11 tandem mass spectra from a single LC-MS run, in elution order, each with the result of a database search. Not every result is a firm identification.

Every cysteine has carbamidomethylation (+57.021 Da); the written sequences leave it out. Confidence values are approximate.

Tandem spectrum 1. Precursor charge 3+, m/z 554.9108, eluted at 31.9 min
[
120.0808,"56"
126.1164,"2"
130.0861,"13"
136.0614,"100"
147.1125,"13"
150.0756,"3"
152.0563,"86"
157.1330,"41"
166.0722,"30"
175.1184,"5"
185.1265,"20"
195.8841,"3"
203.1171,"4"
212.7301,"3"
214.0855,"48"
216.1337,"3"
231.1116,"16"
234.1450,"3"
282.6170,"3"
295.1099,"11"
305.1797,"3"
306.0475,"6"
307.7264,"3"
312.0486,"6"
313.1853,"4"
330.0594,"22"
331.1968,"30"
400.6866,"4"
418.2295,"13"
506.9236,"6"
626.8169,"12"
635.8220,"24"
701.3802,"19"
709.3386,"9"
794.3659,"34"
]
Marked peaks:
147.11,y1
234.15,y2
331.20,y3
418.23,y4
701.38,y7
295.11,b2
130.09,y1-NH3
216.13,y2-H2O
313.19,y3-H2O
635.82,y12-H3PO4²⁺
709.34,y13-H3PO4²⁺
231.11,b2-CH4SO
120.08,immonium F
Potential peptides:
- FM[Oxidation]EQSRS[Phospho]PSVSPSK (75%)
- FM[Oxidation]EQS[Phospho]RSPSVSPSK (20%)
Precursor neutral mass: 1661.711 Da

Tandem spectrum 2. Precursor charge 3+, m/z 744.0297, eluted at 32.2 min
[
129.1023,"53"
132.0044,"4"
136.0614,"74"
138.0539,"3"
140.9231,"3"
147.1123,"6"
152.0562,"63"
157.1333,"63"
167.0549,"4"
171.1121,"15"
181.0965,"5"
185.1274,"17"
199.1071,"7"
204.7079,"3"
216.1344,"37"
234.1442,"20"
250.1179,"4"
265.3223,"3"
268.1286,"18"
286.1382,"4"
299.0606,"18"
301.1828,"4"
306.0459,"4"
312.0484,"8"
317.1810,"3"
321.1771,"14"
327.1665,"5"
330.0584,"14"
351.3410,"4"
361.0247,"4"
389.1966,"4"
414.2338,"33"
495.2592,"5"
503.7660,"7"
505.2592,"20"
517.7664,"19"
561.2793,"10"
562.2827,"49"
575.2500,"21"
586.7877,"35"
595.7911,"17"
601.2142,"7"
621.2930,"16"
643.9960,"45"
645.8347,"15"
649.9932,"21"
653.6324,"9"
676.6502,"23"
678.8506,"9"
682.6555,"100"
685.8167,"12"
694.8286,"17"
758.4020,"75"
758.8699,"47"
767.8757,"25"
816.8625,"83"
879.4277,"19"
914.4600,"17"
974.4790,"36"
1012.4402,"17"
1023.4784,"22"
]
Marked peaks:
147.11,y1
234.14,y2
321.18,y3
505.26,y5
562.28,y6
758.40,y8
1012.44,y10
575.25,y11²⁺
816.86,y16²⁺
1023.48,y20²⁺
682.66,y20³⁺
185.13,b2
129.10,y1-H2O
216.13,y2-H2O
914.46,y10-H3PO4
767.88,y16-H3PO4²⁺
974.48,y20-H3PO4²⁺
157.13,a2
268.13,internal PTS-H2O
286.14,internal PTS
317.18,internal TSK
414.23,internal PTSK
621.29,internal PEGSLH
Potential peptides:
- ALPTSKPEGSLHSS[Phospho]PVGPSSSK (75%)
- ALPTSKPEGSLHS[Phospho]SPVGPSSSK (15%)
Precursor neutral mass: 2229.067 Da

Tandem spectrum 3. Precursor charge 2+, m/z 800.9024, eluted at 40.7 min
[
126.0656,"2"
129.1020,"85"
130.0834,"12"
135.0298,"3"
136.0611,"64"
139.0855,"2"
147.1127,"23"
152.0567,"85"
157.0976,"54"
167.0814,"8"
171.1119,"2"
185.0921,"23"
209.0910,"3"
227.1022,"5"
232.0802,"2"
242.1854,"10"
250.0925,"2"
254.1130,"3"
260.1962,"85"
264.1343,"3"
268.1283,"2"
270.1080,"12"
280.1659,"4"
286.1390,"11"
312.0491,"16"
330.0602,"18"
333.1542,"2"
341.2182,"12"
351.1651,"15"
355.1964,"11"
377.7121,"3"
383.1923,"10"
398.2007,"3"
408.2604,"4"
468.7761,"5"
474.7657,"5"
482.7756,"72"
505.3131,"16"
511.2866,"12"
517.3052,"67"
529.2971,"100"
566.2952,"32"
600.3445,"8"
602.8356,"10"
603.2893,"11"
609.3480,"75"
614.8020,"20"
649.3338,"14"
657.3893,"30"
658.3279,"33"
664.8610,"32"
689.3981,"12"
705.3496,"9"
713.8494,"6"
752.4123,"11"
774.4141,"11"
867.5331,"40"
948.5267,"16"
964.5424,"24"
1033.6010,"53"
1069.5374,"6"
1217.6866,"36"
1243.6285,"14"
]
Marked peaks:
147.11,y1
260.20,y2
529.30,y5
657.39,y6
867.53,y8
566.30,y10²⁺
658.33,y12²⁺
157.10,b2
286.14,b3
383.19,b4
242.19,y2-H2O
511.29,y5-H2O
468.78,y9-H3PO4²⁺
1033.60,y10-H3PO4
517.31,y10-H3PO4²⁺
1217.69,y12-H3PO4
609.35,y12-H3PO4²⁺
649.33,y12-H2O²⁺
713.85,y13-H2O²⁺
139.09,b2-H2O
268.13,b3-H2O
1243.63,b13-H3PO4
129.10,a2
355.20,a4
167.08,internal PS-H2O
185.09,internal PS
209.09,internal EP-H2O
227.10,internal EP
270.11,internal PGD
398.20,internal KPGD
603.29,internal PS[Phospho]PIK
Potential peptides:
- GVEPSPS[Phospho]PIKPGDIK (99%)
Share of listed intensity explained: 63% | Precursor neutral mass: 1599.790 Da | Order not fixed by the main ion series: G1-V2, P6-S7, P8-I9, P11-D13

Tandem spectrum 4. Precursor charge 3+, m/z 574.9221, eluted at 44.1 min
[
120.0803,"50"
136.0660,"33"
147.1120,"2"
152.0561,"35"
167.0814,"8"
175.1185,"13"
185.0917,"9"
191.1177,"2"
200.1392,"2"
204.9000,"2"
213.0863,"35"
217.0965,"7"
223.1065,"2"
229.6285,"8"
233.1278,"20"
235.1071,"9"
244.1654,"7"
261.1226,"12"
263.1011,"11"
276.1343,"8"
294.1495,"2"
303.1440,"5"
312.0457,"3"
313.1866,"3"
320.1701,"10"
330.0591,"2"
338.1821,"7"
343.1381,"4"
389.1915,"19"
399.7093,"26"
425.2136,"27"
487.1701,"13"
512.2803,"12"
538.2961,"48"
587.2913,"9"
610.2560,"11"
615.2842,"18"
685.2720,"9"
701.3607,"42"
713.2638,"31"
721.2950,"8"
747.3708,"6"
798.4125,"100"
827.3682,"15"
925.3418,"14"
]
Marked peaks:
175.12,y1
338.18,y2
425.21,y3
538.30,y4
701.36,y5
798.41,y6
399.71,y6²⁺
320.17,b2
487.17,b3
713.26,b5
925.34,b7
303.14,b2-NH3
389.19,b3-H3PO4
615.28,b5-H3PO4
827.37,b7-H3PO4
685.27,a5
185.09,internal PD-CO
213.09,internal PD
233.13,internal PY-CO
261.12,internal PY
Potential peptides:
- YRS[Phospho]PEPDPYLSYR (99%)
Share of listed intensity explained: 66% | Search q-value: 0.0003 | Precursor neutral mass: 1721.744 Da | Order not fixed by the main ion series: Y1-R2, P4-E5, P6-D7

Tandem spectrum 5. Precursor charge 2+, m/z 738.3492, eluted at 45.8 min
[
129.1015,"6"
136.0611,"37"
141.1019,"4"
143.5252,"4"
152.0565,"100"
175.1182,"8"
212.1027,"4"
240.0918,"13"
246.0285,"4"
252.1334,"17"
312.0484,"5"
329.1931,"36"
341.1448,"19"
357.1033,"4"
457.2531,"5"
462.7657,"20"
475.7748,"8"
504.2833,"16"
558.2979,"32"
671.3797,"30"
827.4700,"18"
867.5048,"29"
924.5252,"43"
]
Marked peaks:
175.12,y1
329.19,y3
457.25,y4
558.30,y5
671.38,y6
867.50,y8
341.14,b3
475.77,y9-H3PO4²⁺
212.10,a2
Potential peptides:
- [Gln->pyro-Glu]-QQTST[Phospho]PVLTQPGR (95%)
- [Gln->pyro-Glu]-QQTS[Phospho]TPVLTQPGR (5%)
Share of listed intensity explained: 37% | Precursor neutral mass: 1474.684 Da | Order not fixed by the main ion series: Q1-T3, S4-T5, P6-V7, P11-G12

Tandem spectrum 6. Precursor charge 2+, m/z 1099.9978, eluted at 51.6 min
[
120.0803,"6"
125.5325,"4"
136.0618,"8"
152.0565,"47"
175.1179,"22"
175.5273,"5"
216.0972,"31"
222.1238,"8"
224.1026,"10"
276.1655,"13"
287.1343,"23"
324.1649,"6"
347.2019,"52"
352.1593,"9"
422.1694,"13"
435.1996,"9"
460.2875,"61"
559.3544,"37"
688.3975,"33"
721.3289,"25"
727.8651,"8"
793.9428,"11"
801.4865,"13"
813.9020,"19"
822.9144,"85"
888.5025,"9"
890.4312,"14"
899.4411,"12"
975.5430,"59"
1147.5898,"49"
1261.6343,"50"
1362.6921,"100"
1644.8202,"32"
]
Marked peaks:
175.12,y1
276.17,y2
347.20,y3
460.29,y4
559.35,y5
688.40,y6
801.49,y7
888.50,y8
975.54,y9
1147.59,y11
1261.63,y12
1362.69,y13
1644.82,y16
822.91,y16²⁺
216.10,b2
287.13,b3
813.90,y16-H2O²⁺
Potential peptides:
- SQATS[Phospho]PGQTNGDSSLEVLATR (75%)
- SQAT[Phospho]SPGQTNGDSSLEVLATR (20%)
Precursor neutral mass: 2197.981 Da

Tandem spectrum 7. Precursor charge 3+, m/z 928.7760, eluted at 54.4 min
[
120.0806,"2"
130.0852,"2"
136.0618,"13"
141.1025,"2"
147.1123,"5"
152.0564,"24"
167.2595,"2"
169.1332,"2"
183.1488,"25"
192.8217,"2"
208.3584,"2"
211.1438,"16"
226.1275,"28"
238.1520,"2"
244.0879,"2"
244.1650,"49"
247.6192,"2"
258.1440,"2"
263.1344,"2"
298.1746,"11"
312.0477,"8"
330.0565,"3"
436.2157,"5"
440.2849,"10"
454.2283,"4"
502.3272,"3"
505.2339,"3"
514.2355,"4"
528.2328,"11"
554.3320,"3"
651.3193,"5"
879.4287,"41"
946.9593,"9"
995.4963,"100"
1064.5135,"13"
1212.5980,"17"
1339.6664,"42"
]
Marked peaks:
147.11,y1
244.17,y2
440.28,y4
554.33,y5
1339.67,y12
995.50,y18²⁺
130.09,y1-NH3
183.15,internal PL-CO
211.14,internal PL
298.17,internal PLS
651.32,internal PPATHF
120.08,immonium F
Potential peptides:
- GSVPLSSS[Phospho]PPATHFPDETEITNPVPK (40%)
- GSVPLS[Phospho]SSPPATHFPDETEITNPVPK (20%)
- GS[Phospho]VPLSSSPPATHFPDETEITNPVPK (15%)
- GSVPLSS[Phospho]SPPATHFPDETEITNPVPK (10%)
Precursor neutral mass: 2783.306 Da

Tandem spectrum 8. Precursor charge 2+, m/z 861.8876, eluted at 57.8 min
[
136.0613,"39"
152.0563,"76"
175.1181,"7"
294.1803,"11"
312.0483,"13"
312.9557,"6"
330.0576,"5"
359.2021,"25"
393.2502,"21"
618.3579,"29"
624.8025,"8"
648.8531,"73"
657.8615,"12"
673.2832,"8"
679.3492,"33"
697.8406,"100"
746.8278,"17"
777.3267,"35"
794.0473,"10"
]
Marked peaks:
175.12,y1
359.20,y3
777.33,y7
746.83,y14²⁺
679.35,y7-H3PO4
697.84,y14-H3PO4²⁺
294.18,internal VPP
393.25,internal VPPV
Potential peptides:
- MVPPVVVGS[Phospho]PPGS[Phospho]PSR (90%)
Share of listed intensity explained: 47% | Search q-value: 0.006 | Precursor neutral mass: 1721.761 Da | Order not fixed by the main ion series: M1-V2, P3-S9, P10-S13, P14-S15

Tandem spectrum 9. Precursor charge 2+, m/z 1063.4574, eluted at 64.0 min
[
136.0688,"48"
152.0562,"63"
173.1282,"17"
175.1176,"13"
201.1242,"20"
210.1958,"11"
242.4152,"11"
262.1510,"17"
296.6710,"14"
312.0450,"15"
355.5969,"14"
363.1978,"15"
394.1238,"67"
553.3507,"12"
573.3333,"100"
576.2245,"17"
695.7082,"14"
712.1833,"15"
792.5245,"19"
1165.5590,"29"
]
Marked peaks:
175.12,y1
262.15,y2
363.20,y3
573.33,y5
1165.56,y11
201.12,b2
576.22,b5-H2O
173.13,a2
394.12,internal YDD
Potential peptides:
- SIYDDISS[Phospho]PGLGST[Phospho]PLTSR (45%)
- SIYDDISS[Phospho]PGLGS[Phospho]TPLTSR (20%)
- SIYDDIS[Phospho]SPGLGST[Phospho]PLTSR (15%)
- SIYDDIS[Phospho]SPGLGS[Phospho]TPLTSR (5%)
- other (15%)
Precursor neutral mass: 2124.900 Da

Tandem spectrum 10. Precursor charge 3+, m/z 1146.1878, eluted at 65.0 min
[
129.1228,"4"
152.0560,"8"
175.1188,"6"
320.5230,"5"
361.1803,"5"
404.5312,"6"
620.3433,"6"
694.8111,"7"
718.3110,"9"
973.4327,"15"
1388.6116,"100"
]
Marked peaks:
175.12,y1
361.18,y3
973.43,y10
1388.61,y14
694.81,y14²⁺
718.31,internal PKS[Phospho]PLD
Potential peptides:
- WTPKS[Phospho]PLDPDSGLLSCTLPNGFGGQSGPEGER (30%)
- WT[Phospho]PKSPLDPDSGLLSCTLPNGFGGQSGPEGER (15%)
- other (55%)
Precursor neutral mass: 3435.542 Da

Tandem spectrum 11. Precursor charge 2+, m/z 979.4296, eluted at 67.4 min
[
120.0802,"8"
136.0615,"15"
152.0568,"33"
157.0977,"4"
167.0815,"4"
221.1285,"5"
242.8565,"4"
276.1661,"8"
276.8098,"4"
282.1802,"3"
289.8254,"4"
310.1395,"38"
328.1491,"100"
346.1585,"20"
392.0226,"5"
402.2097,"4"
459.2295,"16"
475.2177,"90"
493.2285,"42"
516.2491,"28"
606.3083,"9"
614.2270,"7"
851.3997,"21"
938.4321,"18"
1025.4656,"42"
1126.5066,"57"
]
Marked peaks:
276.17,y2
614.23,y6
346.16,b3
493.23,b4
606.31,b5
402.21,y4-H3PO4
459.23,y5-H3PO4
516.25,y6-H3PO4
851.40,y9-H3PO4
938.43,y10-H3PO4
1025.47,y11-H3PO4
1126.51,y12-H3PO4
328.15,b3-H2O
475.22,b4-H2O
120.08,immonium F
Potential peptides:
- [Acetyl]-TTTFLQTSSSTFGGGS[Phospho]TR (90%)
- [Acetyl]-TTTFLQTSSSTFGGGST[Phospho]R (5%)
Share of listed intensity explained: 80% | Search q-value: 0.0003 | Precursor neutral mass: 1956.845 Da | Order not fixed by the main ion series: T1-T3, Q6-F12, G13-S16, T17-R18

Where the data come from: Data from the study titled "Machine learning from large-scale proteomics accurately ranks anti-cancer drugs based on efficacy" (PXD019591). Sampled organism(s): Homo sapiens. The sample: material: cancer cell line. Proteins were cut into peptides with trypsin. Instrument: Q Exactive Plus.